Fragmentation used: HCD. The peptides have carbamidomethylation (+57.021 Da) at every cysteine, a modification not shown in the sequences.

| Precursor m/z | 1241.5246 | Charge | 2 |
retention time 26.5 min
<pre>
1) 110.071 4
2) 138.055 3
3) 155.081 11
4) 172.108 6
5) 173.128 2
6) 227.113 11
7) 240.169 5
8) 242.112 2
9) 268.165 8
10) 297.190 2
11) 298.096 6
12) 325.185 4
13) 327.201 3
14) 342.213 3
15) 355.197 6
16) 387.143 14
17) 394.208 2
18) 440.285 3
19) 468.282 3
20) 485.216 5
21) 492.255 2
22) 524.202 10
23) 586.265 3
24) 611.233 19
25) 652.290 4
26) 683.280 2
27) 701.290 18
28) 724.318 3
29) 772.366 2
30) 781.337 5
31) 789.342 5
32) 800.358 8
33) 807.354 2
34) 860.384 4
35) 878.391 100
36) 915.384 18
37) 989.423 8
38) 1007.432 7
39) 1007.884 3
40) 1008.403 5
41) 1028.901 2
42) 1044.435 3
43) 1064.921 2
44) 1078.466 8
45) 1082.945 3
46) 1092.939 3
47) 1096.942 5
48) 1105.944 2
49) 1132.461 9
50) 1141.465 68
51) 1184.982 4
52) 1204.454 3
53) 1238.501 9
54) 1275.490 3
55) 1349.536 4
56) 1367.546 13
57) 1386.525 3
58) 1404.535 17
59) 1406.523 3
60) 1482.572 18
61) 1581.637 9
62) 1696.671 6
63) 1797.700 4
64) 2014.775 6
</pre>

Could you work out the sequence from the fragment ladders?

Converting the precursor at m/z 1241.5246 (2+) to neutral mass gives 2481.035 Da.

The y series goes from the C-terminus, and its starting value is water plus a proton (19.018):
y2 227.113: +208.095 = a gap that could be A + H
y3 387.143: +160.030 = C(+57.02)
y4 524.202: +137.059 = H
y5 611.233: +87.031 = S
y6 724.318: +113.085 = L/I
y7 781.337: +57.019 = G
y8 878.391: +97.054 = P
y9 1007.432: +129.041 = E
y10 1078.466: +71.034 = A
y11 1238.501: +160.035 = C(+57.02)
y12 1367.546: +129.045 = E
y13 1482.572: +115.026 = D
y14 1581.637: +99.065 = V
y15 1696.671: +115.034 = D
y16 1797.700: +101.029 = T
Gap from the last y ion to MH+: 684.34 = unidentified residues

b ladder, starting at 1.007 for a proton, read from the N-terminus:
b? 355.197: +354.190 = unidentified residues
b? 468.282: +113.085 = L/I

b 468.282 plus y 1797.700 differs from the neutral mass plus two protons by 217.07 = a gap that could be C(+57.02) + G

Result: [gap 354.190]L[gap 217.07]TDVDECAEPGLSHC[gap 208.095], incomplete where a mass is shown. L stands for leucine or isoleucine, which have the same mass.

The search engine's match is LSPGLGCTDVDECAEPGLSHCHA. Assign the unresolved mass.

354.190 = LSPG (calculated 354.190)
217.07 = GC(cam) (calculated 217.052)
208.095 = HA (calculated 208.096)
Calculated mass 2481.036 Da; observed 2481.035 Da.

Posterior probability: 99%
Peaks accounted for: 110.071 imm. H | 155.081 int PG | 173.128 a2 | 227.113 y2 | 242.112 int SPG | 268.165 int PGL | 298.096 int HC | 325.185 int PGLG | 327.201 a4 | 355.197 b4 | 387.143 y3 | 440.285 a5 | 468.282 b5 | 485.216 int PGLGC | 492.255 int PGLSH | 524.202 y4 | 586.265 int PGLGCT | 611.233 y5 | 652.290 int PGLSHC | 724.318 y6 | 781.337 y7 | 860.384 y8-H2O | 878.391 y8 | 989.423 y9-H2O | 1007.432 y9 | 1007.884 y18²⁺ | 1078.466 y10 | 1092.939 y20²⁺ | 1132.461 y21-H2O²⁺ | 1141.465 y21²⁺ | 1184.982 y22²⁺ | 1238.501 y11 | 1349.536 y12-H2O | 1367.546 y12 | 1482.572 y13 | 1581.637 y14 | 1696.671 y15 | 1797.700 y16 | 2014.775 y18